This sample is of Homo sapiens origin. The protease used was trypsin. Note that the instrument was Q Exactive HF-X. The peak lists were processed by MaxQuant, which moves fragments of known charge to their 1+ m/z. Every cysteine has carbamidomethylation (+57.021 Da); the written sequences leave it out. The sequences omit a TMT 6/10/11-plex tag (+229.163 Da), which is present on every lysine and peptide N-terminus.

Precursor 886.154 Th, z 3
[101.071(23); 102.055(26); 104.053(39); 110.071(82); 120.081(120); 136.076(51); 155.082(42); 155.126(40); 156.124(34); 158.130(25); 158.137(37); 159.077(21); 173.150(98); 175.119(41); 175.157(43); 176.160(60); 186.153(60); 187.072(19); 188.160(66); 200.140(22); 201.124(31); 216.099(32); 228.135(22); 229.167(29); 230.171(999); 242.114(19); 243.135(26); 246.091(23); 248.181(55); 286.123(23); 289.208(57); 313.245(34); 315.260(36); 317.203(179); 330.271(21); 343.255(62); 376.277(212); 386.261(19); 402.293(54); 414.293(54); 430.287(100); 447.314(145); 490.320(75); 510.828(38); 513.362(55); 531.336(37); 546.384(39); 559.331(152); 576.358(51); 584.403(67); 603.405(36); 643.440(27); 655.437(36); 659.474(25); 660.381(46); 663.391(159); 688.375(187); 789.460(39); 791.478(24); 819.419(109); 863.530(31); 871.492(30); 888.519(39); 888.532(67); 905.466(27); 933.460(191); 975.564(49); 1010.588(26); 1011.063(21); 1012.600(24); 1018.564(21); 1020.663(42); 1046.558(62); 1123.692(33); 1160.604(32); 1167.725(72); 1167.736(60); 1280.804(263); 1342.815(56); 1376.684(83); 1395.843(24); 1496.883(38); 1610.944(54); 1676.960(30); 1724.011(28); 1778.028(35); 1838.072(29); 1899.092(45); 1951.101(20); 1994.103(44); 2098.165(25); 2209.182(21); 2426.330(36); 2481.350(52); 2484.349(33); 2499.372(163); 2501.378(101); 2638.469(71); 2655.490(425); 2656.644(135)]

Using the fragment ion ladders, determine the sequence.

Precursor: m/z 886.154; charge: 3+; neutral mass: 2655.440 Da.

The y series is read from the C-terminus and starts from water plus a proton (19.018):
y1 376.277: +357.259 = K(+229.16)
y2 447.314: +71.037 = A
y3 576.358: +129.044 = E
y4 663.391: +87.033 = S
y5 1020.663: +357.272 = K(+229.16)
y6 1167.725: +147.062 = F
y7 1280.804: +113.079 = L/I
y8 1395.843: +115.039 = D
y9 1496.883: +101.040 = T
y10 1610.944: +114.061 = N
y11 1724.011: +113.067 = L/I
y12 1838.072: +114.061 = N
y14 2098.165: +260.093 = a gap (could be E + M, in either order)
The whole peptide (MH+) lies 558.28 above the last y ion, matching an unread stretch

From a start of one proton (1.007), the b ions read from the N-terminal end:
b1 317.203: +316.196 = S with the terminal +229.16
b2 430.287: +113.084 = L/I
b3 559.331: +129.044 = E
b4 688.375: +129.044 = E
b5 819.419: +131.044 = M
b6 933.460: +114.041 = N
b7 1046.558: +113.098 = L/I
b8 1160.604: +114.046 = N
b10 1376.684: +216.080 = a gap (could be D + T, or E + S, in either order)
b 1994.103: +617.419 = an unread stretch

SLEEMNINTDIFKSEAK, calculated mass 2655.440 Da, is the peptide that was matched. The ladders do not distinguish L from I.

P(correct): 0.99
Labelled peaks:
| m/z | ion |
|---|---|
| 102.06 | E immonium |
| 104.05 | M immonium |
| 120.08 | F immonium |
| 230.17 | whole tag |
| 289.21 | a1 |
| 317.20 | b1 |
| 376.28 | y1 |
| 402.29 | a2 |
| 430.29 | b2 |
| 447.31 | y2 |
| 510.83 | y5²⁺ |
| 531.34 | a3 |
| 559.33 | b3 |
| 576.36 | y3 |
| 660.38 | a4 |
| 663.39 | y4 |
| 688.38 | b4 |
| 819.42 | b5 |
| 905.47 | a6 |
| 933.46 | b6 |
| 1020.66 | y5 |
| 1046.56 | b7 |
| 1160.60 | b8 |
| 1167.73 | y6 |
| 1280.80 | y7 |
| 1376.68 | b10 |
| 1395.84 | y8 |
| 1496.88 | y9 |
| 1610.94 | y10 |
| 1724.01 | y11 |
| 1838.07 | y12 |
| 1951.10 | y13-H2O |
| 1994.10 | b13 |
| 2098.17 | y14 |
| 2209.18 | y15-H2O |